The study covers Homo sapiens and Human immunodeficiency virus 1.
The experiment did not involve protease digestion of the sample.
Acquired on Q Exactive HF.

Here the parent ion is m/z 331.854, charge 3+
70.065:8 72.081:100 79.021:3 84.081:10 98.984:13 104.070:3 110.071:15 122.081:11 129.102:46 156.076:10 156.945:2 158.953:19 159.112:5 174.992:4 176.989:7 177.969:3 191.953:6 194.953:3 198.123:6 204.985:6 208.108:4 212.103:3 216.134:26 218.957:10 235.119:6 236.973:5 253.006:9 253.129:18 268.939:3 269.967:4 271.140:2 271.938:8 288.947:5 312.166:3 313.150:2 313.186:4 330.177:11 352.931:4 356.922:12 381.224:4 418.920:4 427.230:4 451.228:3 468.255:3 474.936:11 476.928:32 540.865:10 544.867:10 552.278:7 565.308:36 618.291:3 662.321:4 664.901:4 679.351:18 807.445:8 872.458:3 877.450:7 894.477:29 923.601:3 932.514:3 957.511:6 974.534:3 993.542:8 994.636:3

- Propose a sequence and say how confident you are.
  VSKNPSKPH, probability 0.99

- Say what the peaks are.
    70.07 imm(P)
  72.08 imm(V)
  84.08 imm(K-NH3)
  110.07 imm(H)
  156.08 y1
  159.11 a2
  198.12 internal SK-H2O
  212.10 internal NP
  216.13 internal SK
  235.12 y2-H2O
  253.13 y2
  312.17 internal SKN-H2O
  313.19 internal PSK
  330.18 internal SKN
  381.22 y3
  427.23 internal SKNP
  451.23 y4-NH3
  468.26 y4
  565.31 y5
  662.32 y6-NH3
  679.35 y6
  807.45 y7
  877.45 y8-NH3
  894.48 y8
  993.54 p

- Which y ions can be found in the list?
  y1, y2, y3, y4, y5, y6, y7 and y8.

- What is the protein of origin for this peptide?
  Exportin-2 (CSE1L, P55060, Homo sapiens), residues 605 to 613.

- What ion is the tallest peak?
  m/z: 72.081 | Ion: imm(V) | Description: the immonium ion of valine

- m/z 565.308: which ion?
  That peak, m/z 565.308, is y5: the last 5 residues (PSKPH), charge 1+.